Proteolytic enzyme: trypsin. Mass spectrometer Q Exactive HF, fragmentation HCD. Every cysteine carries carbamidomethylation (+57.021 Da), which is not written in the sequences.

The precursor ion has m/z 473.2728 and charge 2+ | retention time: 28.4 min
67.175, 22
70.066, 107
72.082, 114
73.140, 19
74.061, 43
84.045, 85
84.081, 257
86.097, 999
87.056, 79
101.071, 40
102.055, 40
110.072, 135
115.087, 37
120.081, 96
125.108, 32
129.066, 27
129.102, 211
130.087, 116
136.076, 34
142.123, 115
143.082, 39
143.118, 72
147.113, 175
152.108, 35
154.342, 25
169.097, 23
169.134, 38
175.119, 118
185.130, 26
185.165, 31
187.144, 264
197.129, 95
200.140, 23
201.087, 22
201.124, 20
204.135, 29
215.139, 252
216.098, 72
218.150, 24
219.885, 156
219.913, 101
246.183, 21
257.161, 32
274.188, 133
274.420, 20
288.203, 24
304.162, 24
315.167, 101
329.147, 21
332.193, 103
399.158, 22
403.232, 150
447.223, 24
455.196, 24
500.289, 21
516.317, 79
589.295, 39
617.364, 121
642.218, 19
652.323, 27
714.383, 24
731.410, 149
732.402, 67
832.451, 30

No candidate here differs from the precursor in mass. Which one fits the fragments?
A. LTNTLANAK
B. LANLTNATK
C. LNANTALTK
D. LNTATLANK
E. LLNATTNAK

Chosen: A (LTNTLANAK). b and y ions with a match: 9 for A, 3 for B, 2 for C, 4 for D and 4 for E.

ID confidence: 0.99
What each peak is: y_1 = 147.11; y_2 = 218.15; y_3 = 332.19; y_4 = 403.23; y_5 = 516.32; y_6 = 617.36; y_7 = 731.41; y_8 = 832.45; b_2 = 215.14; y_1-H2O = 129.10; y_1-NH3 = 130.09; y_2-H2O = 200.14; y_2-NH3 = 201.12; y_3-NH3 = 315.17; y_7-NH3 = 714.38; b_2-H2O = 197.13; a_2 = 187.14; internal-LA = 185.13; internal-TN = 216.10; T immonium = 74.06; K-NH3 immonium = 84.08; L/I immonium = 86.10; N immonium = 87.06